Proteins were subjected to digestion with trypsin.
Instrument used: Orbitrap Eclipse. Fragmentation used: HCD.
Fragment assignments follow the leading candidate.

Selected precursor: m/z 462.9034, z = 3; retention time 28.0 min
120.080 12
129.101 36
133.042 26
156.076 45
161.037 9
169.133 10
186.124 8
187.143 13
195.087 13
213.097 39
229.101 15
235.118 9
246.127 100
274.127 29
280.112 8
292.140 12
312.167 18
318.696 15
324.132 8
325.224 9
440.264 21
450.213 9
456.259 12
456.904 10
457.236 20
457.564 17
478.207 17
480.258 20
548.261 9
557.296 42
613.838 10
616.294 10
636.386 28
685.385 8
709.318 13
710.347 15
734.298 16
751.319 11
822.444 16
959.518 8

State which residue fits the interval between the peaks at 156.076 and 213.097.
The separation is 57.021, consistent with glycine (G) at residue mass 57.021.

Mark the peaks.
156.076: y1
213.097: y2
312.167: y3
440.264: y4
636.386: y6
318.696: y6(2+)
822.444: y8
959.518: y9
480.258: y9(2+)
557.296: y11(2+)
613.838: y12(2+)
274.127: b2
751.319: b7
195.087: y2-18
133.042: a1
246.127: a2
456.904: p-18(3+)
457.236: p-17(3+)
235.118: PH internal
292.140: GPH internal
324.132: HGE internal
325.224: PVK internal

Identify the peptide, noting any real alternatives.
1. C(+57.02)LGPHGEPVKVGH	0.99

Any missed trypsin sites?
1, on the C-terminal side of K10.